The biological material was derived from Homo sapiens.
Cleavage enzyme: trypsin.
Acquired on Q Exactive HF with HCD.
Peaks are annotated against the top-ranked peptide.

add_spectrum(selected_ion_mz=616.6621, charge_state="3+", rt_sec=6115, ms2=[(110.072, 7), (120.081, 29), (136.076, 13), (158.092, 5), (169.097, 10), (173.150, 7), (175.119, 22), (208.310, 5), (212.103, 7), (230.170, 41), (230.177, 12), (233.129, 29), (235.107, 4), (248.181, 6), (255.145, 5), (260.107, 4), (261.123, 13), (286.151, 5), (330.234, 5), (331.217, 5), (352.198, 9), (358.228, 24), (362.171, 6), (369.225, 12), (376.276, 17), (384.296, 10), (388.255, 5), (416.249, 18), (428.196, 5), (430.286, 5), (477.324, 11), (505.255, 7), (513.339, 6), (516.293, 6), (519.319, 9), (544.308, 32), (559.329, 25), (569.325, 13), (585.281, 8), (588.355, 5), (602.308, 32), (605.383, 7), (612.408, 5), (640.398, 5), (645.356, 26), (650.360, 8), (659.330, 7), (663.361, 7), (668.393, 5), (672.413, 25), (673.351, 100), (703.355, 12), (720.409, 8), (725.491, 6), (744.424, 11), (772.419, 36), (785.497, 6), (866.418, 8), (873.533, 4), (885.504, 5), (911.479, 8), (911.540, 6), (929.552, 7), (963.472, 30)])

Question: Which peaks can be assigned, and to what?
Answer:
| m/z | ion |
|---|---|
| 673.351 | b3 |
| 230.170 | cleaved tag |
| 772.419 | b4 |
| 602.308 | y5 |
| 544.308 | b2 |
| 963.472 | y8 |
| 233.129 | PY-CO internal |
| 645.356 | a3 |
| 175.119 | y1 |
| 416.249 | b1 |
| 136.076 | imm. Y |
| 261.123 | PY internal |
| 703.355 | y6 |
| 744.424 | a4 |
| 169.097 | PA internal |
| 866.418 | y7 |
| 585.281 | y5-NH3 |
| 505.255 | y4 |
| 362.171 | PYT internal |
| 286.151 | y2-NH3 |
| 885.504 | b5 |
| 158.092 | y1-NH3 |
| 428.196 | PAMQ internal |
| 388.255 | a1 |
| 260.107 | MQ internal |

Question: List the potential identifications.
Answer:
1. (+229.16)-WQEVIPYTPAMQR - 0.99